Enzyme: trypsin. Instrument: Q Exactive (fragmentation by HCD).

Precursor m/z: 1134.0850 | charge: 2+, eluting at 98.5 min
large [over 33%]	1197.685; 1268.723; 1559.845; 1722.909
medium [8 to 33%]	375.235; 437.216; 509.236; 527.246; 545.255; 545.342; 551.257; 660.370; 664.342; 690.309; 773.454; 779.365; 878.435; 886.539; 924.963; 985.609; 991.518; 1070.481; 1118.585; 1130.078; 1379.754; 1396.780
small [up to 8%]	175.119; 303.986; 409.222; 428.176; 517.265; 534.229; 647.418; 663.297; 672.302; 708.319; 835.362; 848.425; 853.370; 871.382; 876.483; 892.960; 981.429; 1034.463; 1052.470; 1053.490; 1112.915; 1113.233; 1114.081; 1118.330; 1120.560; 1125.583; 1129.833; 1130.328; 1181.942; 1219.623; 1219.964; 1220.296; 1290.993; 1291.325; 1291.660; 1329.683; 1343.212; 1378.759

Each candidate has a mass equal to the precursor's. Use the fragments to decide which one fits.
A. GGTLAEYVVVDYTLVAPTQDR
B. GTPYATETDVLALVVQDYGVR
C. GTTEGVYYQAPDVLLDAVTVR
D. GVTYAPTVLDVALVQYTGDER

It is C, GTTEGVYYQAPDVLLDAVTVR. Matched b and y ions by option: 1 for A, 1 for B, 16 for C and 1 for D.

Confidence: firm
Ions assigned: 175.119: y1 | 375.235: y3 | 428.176: b5-H2O | 517.265: a6 | 527.246: b6-H2O | 545.255: b6 | 545.342: y5 | 660.370: y6 | 690.309: b7-H2O | 708.319: b7 | 773.454: y7 | 853.370: b8-H2O | 871.382: b8 | 886.539: y8 | 981.429: b9-H2O | 985.609: y9 | 1052.470: b10-H2O | 1070.481: b10 | 1197.685: y11 | 1268.723: y12 | 1378.759: y13-H2O | 1379.754: y13-NH3 | 1396.780: y13 | 1559.845: y14 | 1722.909: y15